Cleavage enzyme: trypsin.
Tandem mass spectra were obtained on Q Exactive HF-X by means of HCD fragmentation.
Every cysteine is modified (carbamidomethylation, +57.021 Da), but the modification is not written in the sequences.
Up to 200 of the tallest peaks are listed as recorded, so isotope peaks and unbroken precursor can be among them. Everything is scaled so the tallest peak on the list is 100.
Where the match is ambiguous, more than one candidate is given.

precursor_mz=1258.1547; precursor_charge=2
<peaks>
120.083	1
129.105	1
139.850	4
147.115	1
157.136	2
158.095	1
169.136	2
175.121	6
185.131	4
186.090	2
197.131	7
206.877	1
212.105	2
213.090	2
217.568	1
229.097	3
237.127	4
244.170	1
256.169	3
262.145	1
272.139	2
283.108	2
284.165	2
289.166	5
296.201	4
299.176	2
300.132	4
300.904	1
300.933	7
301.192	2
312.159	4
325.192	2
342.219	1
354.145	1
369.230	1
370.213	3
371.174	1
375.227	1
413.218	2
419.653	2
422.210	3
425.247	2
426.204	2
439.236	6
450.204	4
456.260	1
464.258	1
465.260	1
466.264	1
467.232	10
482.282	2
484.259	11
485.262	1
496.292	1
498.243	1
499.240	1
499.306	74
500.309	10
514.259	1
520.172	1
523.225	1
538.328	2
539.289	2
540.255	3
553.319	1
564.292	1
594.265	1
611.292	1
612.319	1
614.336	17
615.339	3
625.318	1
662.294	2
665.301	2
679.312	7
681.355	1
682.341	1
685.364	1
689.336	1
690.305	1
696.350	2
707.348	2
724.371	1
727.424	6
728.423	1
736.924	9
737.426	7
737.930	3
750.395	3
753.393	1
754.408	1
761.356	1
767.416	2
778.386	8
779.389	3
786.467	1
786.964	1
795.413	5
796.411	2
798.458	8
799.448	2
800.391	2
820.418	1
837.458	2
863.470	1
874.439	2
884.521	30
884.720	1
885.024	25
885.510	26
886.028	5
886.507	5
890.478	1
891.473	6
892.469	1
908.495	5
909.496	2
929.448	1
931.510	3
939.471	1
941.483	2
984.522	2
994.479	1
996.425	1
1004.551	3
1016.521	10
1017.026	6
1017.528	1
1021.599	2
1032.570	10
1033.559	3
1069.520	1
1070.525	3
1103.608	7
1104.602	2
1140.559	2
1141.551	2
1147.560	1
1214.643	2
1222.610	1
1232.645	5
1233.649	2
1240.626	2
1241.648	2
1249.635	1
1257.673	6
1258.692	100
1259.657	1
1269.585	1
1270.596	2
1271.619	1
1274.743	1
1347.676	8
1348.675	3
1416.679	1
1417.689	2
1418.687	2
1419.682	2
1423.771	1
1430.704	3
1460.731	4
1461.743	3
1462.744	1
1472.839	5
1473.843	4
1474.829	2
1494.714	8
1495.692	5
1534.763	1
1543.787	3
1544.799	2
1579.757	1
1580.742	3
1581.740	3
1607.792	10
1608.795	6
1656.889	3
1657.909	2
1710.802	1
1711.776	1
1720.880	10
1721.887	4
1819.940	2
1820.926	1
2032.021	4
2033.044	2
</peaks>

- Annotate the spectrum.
  F immonium: 120.083
a2: 157.136
y1-NH3: 158.095
y1: 175.121
b2: 185.131
internal AN: 186.090
internal NP: 212.105
internal PD: 213.090
internal NN: 229.097
b3: 256.169
y2-NH3: 272.139
y2: 289.166
internal LAN: 299.176
internal ANN: 300.132
internal PDV: 312.159
internal PLN: 325.192
a4: 342.219
b4: 370.213
internal LANN: 413.218
internal PDVL: 425.247
internal NPDV: 426.204
a5: 456.260
b5-NH3: 467.232
y4-NH3: 482.282
b5: 484.259
b5 isotope: 485.262
y4: 499.306
y4 isotope: 500.309
internal PDVLL: 538.328
b6-NH3: 564.292
y5: 614.336
y5 isotope: 615.339
b7-NH3: 679.312
internal PDVLLM(+15.99): 685.364
b7: 696.350
y6: 727.424
y6 isotope: 728.423
a8: 767.416
b8-NH3: 778.386
b8-NH3 isotope: 779.389
b8: 795.413
b8 isotope: 796.411
y7: 798.458
b9-H2O: 890.478
b9-NH3: 891.473
b9-NH3 isotope: 892.469
b9: 908.495
b9 isotope: 909.496
y18-CH4SO²⁺: 984.522
b10-NH3: 1004.551
y18²⁺: 1016.521
y18²⁺ isotope: 1017.026
y18²⁺ 2nd isotope: 1017.528
y9: 1032.570
y10: 1103.608
y10 isotope: 1104.602
y11-H2O: 1214.643
y11: 1232.645
y11 isotope: 1233.649
parent-NH3²⁺: 1249.635
y12: 1347.676
y12 isotope: 1348.675
y13-CH4SO: 1430.704
y13: 1494.714
y14-CH4SO: 1543.787
y14-CH4SO isotope: 1544.799
y14: 1607.792
y14 isotope: 1608.795
y15-CH4SO: 1656.889
y15: 1720.880
y15 isotope: 1721.887
y16: 1819.940
y18: 2032.021

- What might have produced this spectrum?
    ALANNPDVLLM(+15.99)DEAFSALDPLNR - 99%

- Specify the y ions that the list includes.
  y1, y2, y4, y5, y6, y7, y9, y10, y11, y12, y13, y14, y15, y16 and y18.

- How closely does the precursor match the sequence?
  The expected m/z is 1258.1285, making the error +20.8 ppm.

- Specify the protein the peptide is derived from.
  Quaternary amine transport ATP-binding protein (opuAA, A0A1D2KA31, Brochothrix thermosphacta), residues 177 to 199.

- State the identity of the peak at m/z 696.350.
  Ion b7 is the peak at m/z 696.350: the first 7 residues (ALANNPD), charge 1+.